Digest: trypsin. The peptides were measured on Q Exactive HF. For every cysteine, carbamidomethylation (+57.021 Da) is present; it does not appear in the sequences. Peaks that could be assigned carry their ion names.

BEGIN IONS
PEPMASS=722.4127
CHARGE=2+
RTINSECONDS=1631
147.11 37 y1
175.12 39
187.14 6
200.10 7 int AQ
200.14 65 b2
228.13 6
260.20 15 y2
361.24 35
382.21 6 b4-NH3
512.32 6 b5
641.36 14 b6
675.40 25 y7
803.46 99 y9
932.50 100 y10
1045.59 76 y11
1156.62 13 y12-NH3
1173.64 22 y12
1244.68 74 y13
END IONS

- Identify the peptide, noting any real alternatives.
  AKAQLEGAGATVSLK
Est. probability: 99%

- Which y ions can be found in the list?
  y1, y2, y7, y9, y10, y11, y12 and y13.

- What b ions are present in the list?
  b2, b5 and b6.

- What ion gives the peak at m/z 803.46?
  m/z 803.46 is due to y9, that is, the last 9 residues (GAGATVSLK), charge 1+.